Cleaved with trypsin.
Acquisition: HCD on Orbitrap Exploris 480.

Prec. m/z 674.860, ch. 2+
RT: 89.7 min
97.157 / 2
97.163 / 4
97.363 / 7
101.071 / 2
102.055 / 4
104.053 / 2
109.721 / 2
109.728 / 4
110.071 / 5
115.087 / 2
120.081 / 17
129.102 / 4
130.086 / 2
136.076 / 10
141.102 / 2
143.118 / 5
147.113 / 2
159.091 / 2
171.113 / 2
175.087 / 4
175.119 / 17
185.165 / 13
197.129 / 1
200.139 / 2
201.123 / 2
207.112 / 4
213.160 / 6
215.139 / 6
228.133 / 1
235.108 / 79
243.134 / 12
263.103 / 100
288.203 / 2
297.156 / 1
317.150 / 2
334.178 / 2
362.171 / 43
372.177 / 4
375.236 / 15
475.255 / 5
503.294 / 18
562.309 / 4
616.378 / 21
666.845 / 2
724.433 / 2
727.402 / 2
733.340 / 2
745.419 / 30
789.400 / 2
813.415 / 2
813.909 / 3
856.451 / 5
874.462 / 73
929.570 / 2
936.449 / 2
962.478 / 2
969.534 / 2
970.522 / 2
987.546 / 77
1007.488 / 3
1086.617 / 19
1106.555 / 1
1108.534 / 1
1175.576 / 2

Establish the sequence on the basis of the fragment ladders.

The neutral mass of the precursor (m/z 674.860, 2+) is 1347.705 Da.

y series from the C-terminal end, starting value H2O + H+ (19.018):
y1 175.119: +156.101 = R
y2 288.203: +113.084 = L/I
y3 375.236: +87.033 = S
y4 503.294: +128.058 = Q
y5 616.378: +113.084 = L/I
y6 745.419: +129.041 = E
y7 874.462: +129.043 = E
y8 987.546: +113.084 = L/I
y9 1086.617: +99.071 = V
Subtract the last y ion from the whole peptide (MH+): 262.10 = maybe D + F, or M + M; order not shown

b ladder as read from the N-terminus, with a proton (1.007) as the base:
b2 263.103: +262.096 = maybe D + F, or M + M; order not shown
b3 362.171: +99.068 = V
b4 475.255: +113.084 = L/I
b6 733.340: +258.085 = a mass that would fit E + E

These steps get as far as [262.096 Da]VLEELQSLR, leaving the gaps open. L is written for L/I.

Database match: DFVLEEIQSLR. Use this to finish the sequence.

262.096 Da is DF, whose residues add up to 262.095.
Total: 1347.703 Da calculated, 1347.705 Da from the precursor.

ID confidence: 99%
Marked peaks: 175.119 = y1 | 288.203 = y2 | 375.236 = y3 | 503.294 = y4 | 616.378 = y5 | 745.419 = y6 | 874.462 = y7 | 987.546 = y8 | 1086.617 = y9 | 263.103 = b2 | 362.171 = b3 | 475.255 = b4 | 733.340 = b6 | 856.451 = y7-H2O | 969.534 = y8-H2O | 970.522 = y8-NH3 | 235.108 = a2 | 334.178 = a3 | 185.165 = int. VL-CO | 201.123 = int. SL | 213.160 = int. VL | 215.139 = int. LE-CO | 243.134 = int. LE | 372.177 = int. LEE | 101.071 = Q immonium | 102.055 = E immonium | 120.081 = F immonium